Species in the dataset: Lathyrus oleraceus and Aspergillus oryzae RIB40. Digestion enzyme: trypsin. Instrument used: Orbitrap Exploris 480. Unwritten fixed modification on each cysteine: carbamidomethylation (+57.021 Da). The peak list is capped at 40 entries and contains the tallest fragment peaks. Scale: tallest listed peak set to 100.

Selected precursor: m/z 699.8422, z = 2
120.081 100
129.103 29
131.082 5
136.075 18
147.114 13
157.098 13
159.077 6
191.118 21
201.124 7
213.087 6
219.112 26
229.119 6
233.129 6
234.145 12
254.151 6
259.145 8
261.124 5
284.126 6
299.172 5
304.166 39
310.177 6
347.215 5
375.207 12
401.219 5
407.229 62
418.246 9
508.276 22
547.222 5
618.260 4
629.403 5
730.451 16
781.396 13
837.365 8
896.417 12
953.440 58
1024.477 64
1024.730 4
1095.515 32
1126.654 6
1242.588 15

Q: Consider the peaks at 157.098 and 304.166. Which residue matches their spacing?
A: Measured gap 147.068 versus residue mass 147.068: a match to phenylalanine (F).

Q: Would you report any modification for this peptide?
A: Negative.

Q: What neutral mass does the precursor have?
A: 1397.670 Da, obtained as 2 × (m/z − 1.00728).

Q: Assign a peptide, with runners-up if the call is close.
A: GVFAAGDCITPYK, 99%

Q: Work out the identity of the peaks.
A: 120.081 is immonium F, 129.103 is a2, 136.075 is immonium Y, 147.114 is y1, 157.098 is b2, 191.118 is internal-FA-28, 219.112 is internal-FA, 233.129 is internal-PY-28, 261.124 is internal-PY, 304.166 is b3, 310.177 is y2, 375.207 is b4, 407.229 is y3, 508.276 is y4, 781.396 is y6, 896.417 is y7, 953.440 is y8, 1024.477 is y9, 1095.515 is y10, 1242.588 is y11